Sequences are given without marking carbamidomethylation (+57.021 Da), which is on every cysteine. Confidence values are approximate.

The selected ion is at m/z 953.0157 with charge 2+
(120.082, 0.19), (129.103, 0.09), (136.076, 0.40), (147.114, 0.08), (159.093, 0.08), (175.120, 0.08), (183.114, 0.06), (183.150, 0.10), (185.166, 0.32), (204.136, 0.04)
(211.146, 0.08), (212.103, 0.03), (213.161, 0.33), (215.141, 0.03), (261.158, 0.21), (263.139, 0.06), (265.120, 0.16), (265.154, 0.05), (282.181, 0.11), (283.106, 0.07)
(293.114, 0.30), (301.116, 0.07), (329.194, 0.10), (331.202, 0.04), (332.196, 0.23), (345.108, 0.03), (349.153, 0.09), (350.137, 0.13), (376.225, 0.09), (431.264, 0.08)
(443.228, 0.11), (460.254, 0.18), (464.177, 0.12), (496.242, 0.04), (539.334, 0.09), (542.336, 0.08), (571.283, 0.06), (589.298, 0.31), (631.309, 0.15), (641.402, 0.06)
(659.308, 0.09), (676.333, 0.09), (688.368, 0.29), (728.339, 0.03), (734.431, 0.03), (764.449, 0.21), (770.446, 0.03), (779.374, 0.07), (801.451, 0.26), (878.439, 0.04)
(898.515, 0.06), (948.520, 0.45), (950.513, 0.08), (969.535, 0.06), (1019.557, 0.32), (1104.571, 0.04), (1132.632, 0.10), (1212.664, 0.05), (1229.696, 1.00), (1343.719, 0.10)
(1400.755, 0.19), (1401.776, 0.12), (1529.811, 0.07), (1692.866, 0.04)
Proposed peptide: LVYEGNPLAFLVEQAGGK
Confidence: 99%
Could also be: -
PTMs: none
Chemical formula: C88H137N21O26
Precursor error: +6.5 ppm
Explained intensity: 80%
Bonds covered: 15 of 17
Measured neutral mass: 1904.017 Da
Residues the ladder does not order: L1-V2, G5-N6
Annotation: y1 = 147.11, y2 = 204.14, y3 = 261.16, y4 = 332.20, y5 = 460.25, y6 = 589.30, y7 = 688.37, y8 = 801.45, y9 = 948.52, y10 = 1019.56, y11 = 1132.63, y12 = 1229.70, y14 = 1400.76, y15 = 1529.81, y16 = 1692.87, b2 = 213.16, b3 = 376.23, b6 = 676.33, b10 = 1104.57, y1-H2O = 129.10, y5-NH3 = 443.23, y6-H2O = 571.28, y12-NH3 = 1212.66, b6-NH3 = 659.31, a2 = 185.17, internal PL-CO = 183.15, internal PL = 211.15, internal NP = 212.10, internal VY = 263.14, internal YE-CO = 265.12, internal PLA = 282.18, internal EGN-H2O = 283.11, internal YE = 293.11, internal EGN = 301.12, internal YEG = 350.14, internal YEGN = 464.18, internal PLAFL = 542.34, internal PLAFLV = 641.40, imm(F) = 120.08, imm(Y) = 136.08

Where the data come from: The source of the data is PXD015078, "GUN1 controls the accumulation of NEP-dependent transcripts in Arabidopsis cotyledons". Sample: Arabidopsis thaliana. Recorded for this sample: strain: Col-0; genotype: wild type; material: seedlings (cotyledons); treatment: none (no lincomycin); time: 6 days after sowing; extract: soluble protein fraction. Peptides were produced with trypsin as the protease. The instrument used was Q Exactive.